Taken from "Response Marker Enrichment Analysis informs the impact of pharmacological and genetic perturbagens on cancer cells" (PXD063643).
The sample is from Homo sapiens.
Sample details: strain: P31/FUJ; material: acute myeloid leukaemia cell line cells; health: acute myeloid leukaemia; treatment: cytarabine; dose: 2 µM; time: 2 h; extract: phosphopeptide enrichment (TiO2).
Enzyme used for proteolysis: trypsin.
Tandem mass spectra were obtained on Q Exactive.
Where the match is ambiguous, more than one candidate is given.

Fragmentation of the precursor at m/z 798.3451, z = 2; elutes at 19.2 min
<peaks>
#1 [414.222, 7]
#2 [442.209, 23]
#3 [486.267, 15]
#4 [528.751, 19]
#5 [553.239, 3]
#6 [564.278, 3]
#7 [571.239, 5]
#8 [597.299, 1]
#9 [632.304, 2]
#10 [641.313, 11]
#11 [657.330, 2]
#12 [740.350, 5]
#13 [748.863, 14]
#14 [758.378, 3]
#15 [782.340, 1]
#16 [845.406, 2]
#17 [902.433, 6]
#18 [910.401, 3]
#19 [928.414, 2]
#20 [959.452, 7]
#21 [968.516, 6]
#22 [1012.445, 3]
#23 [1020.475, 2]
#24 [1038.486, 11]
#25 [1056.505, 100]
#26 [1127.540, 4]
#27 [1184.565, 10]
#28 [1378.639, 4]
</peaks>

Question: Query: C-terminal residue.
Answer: Lysine [K].

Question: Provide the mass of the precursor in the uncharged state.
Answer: (m/z − 1.00728) × 2 = 1594.676 Da.

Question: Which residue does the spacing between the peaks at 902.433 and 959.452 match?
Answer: The difference is 57.019, which corresponds to glycine (G), residue mass 57.021.

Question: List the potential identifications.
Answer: FS[Phospho]PGAPGGSGSQPNQK, 99%

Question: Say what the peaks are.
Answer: 442.209: b5-H3PO4, 486.267: y4, 528.751: y11++, 564.278: y12++, 597.299: y5-NH3, 632.304: y14-H2O++, 641.313: y14++, 758.378: y7, 845.406: y8, 902.433: y9, 959.452: y10, 1012.445: b12-H3PO4, 1038.486: y11-H2O, 1056.505: y11, 1127.540: y12, 1184.565: y13

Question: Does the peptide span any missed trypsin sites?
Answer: No missed sites.

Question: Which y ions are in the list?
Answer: y4, y7, y8, y9, y10, y11, y12, y13 and y14.

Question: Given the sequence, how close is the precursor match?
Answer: Compared with the calculated m/z (798.3461), the error amounts to -1.3 ppm.